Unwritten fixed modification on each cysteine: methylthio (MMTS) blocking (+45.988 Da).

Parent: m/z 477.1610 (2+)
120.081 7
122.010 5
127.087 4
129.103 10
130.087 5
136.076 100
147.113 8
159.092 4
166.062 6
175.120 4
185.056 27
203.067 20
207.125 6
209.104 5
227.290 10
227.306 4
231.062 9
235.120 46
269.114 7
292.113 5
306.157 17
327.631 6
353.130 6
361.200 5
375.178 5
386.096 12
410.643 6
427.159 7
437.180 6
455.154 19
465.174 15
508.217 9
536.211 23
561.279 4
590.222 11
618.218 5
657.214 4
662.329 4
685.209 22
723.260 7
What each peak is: 269.114 (y2 +YS), 723.260 (y6), 231.062 (b2 +DD), 465.174 (b4 +PH), 536.211 (b5 +A), 685.209 (b6 +C), 353.130 (y6-H2O++), 410.643 (y7-H2O++), 203.067 (a2), 437.180 (a4), 508.217 (a5), 657.214 (a6), 207.125 (internal PH-CO), 209.104 (internal HA), 235.120 (internal PH), 306.157 (internal PHA), 455.154 (internal PHAC), 618.218 (internal PHACY), 136.076 (immonium Y)
Candidate: DDPHACYS
Confidence: 0.95
Modified residues: only the fixed ones
Share of listed intensity explained: 68%
Backbone bonds with an ion: 4 of 7
Organism: Bos taurus
Measured neutral mass: 952.307 Da
Peptide ends: one end was not made by the enzyme
Order not shown by the fragments: P3-H4, Y7-S8

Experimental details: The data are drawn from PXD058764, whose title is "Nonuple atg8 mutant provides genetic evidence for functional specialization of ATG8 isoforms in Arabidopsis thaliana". Taxonomy: Arabidopsis thaliana. The sample: strain: Col-0; material: seedlings, 7-day-old; extract: streptavidin pull-down of biotinylated proteins, on-bead trypsin digest. Protein cleavage by trypsin. Data were collected with HCD fragmentation on Orbitrap Exploris 480.